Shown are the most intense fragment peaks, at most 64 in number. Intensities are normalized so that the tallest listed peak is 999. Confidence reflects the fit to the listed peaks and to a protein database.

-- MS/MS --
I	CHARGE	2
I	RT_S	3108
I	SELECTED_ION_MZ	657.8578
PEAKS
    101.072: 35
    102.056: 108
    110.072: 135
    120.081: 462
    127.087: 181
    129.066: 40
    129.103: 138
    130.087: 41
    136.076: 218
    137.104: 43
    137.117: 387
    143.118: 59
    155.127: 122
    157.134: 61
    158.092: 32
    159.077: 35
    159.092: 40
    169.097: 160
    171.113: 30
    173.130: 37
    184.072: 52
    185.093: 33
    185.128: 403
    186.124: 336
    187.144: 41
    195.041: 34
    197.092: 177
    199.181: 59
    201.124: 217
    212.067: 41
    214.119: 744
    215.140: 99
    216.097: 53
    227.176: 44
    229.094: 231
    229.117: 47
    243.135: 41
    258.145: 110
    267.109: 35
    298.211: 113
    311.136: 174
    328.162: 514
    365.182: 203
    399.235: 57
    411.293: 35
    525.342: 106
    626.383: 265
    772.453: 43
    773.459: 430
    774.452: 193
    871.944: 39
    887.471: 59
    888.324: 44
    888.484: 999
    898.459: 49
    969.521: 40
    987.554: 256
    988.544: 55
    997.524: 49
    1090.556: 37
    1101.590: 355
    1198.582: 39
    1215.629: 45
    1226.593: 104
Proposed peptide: VNNVDFTNIIR[+10.0083]
Conf.: confident
Modified residues: a heavy SILAC label on R11 | Formula: C51[13C]6H93N13[15N]4O18 | Precursor error: +3.3 ppm | Matched intensity: 62% | Bond coverage: 10 of 10 | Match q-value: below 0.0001
Identified fragments:
immonium F 120.081
y1 185.128
a2 186.124
b2-NH3 197.092
internal II-CO 199.181
b2 214.119
internal TN 216.097
internal II 227.176
internal NN 229.094
y2 298.211
b3-NH3 311.136
b3 328.162
y3 411.293
y4 525.342
y5 626.383
y6 773.459
y7 888.484
y8-H2O 969.521
y8 987.554
y9 1101.590
y10 1215.629

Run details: Recorded for this sample: organism: Homo sapiens; hepatitis C virus; strain: Huh7.5; material: cell lysate streptavidin pull-down; extract: biotinylated proteins, streptavidin enrichment, in-gel trypsin digest. The protease used was trypsin. Instrument = Q Exactive; fragmentation = HCD.